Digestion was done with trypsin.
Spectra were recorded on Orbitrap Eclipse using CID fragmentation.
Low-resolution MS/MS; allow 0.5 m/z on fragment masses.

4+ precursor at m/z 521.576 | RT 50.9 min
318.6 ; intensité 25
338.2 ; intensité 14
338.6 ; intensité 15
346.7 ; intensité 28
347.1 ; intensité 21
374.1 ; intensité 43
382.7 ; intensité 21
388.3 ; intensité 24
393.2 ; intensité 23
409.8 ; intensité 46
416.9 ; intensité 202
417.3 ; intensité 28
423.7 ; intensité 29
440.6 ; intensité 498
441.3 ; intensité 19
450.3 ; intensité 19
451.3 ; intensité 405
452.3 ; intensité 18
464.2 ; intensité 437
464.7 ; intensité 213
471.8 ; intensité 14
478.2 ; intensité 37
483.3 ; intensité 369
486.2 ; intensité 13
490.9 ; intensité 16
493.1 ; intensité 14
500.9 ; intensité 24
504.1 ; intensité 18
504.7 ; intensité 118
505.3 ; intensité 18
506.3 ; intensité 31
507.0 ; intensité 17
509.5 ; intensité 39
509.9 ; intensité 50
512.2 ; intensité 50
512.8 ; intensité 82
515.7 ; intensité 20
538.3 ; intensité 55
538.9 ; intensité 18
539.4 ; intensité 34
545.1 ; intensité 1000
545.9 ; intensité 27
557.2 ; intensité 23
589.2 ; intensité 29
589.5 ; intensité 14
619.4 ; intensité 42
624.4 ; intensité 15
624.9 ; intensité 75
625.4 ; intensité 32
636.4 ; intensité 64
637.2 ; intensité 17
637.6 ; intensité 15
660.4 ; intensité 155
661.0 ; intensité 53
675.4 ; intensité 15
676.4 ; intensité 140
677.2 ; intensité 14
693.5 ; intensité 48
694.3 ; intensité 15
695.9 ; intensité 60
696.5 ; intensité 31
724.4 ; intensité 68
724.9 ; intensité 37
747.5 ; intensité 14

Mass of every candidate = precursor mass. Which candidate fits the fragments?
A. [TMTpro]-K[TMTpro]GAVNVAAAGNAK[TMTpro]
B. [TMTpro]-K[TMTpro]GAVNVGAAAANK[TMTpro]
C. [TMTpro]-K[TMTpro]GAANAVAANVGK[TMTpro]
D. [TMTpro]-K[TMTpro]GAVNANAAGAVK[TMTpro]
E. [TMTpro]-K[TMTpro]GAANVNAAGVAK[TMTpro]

A. b and y ions matched: 13 for A, 7 for B, 1 for C, 3 for D and 1 for E.

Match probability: 0.99
Fragment matches: 451.3: y1; 483.3: b4++; 660.4: b8++; 676.4: y4-NH3; 636.4: y3; 693.5: y4; 452.3: y1 isotope; 694.3: y4 isotope